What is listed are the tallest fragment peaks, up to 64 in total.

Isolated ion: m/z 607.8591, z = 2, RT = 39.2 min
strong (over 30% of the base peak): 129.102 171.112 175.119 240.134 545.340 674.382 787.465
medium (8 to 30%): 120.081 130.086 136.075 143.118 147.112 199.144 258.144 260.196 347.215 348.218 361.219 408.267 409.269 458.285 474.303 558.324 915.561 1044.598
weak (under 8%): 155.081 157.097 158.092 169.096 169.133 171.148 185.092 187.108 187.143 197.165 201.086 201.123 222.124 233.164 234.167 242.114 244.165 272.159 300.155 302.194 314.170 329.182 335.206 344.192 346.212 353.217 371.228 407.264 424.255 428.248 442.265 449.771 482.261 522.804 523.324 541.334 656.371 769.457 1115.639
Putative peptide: VAEKLEALSVR
Chance of being right: 99%
Precursor error: +0.5 ppm
Bonds covered: 9 of 10
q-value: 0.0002
Protein: Ran-specific GTPase-activating protein (Ranbp1, P34022)
Residues: 179-189
Species: Mus musculus
Explained peaks: a2 = 143.118; y1-NH3 = 158.092; internal SV-H2O = 169.096; b2 = 171.112; y1 = 175.119; internal SV = 187.108; internal AE = 201.086; internal LS = 201.123; internal EK-H2O = 240.134; internal EK = 258.144; a3 = 272.159; b3 = 300.155; internal LEA = 314.170; y6-NH3++ = 329.182; y3-NH3 = 344.192; internal EKL-H2O = 353.217; y3 = 361.219; internal EKL = 371.228; b4 = 428.248; internal AEKL = 442.265; y8-NH3++ = 449.771; y8++ = 458.285; y4 = 474.303; y9++ = 522.804; b5-H2O = 523.324; b5 = 541.334; y5 = 545.340; y10++ = 558.324; y6-H2O = 656.371; y6 = 674.382; y7-H2O = 769.457; y7 = 787.465; y8 = 915.561; y9 = 1044.598; y10 = 1115.639

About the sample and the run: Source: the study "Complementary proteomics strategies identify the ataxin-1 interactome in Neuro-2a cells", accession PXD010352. Taxonomy: Mus musculus. Transient transfection, RIPA lysis, streptavidin or GFP-trap agarose pulldown, on-bead or TFE-elution trypsin digestion; nano-RP C18 LC-MS/MS on Q Exactive Plus, positive mode, top-15 DDA. The sample: strain: Neuro-2a; material: cell lysate pulldown; genotype: GFP-ataxin-1[85Q] expression; treatment: arsenite; dose: 300 uM; time: 1 h arsenite after 24 h transfection; extract: GFP-trap pulldown. The peptides result from digestion with trypsin.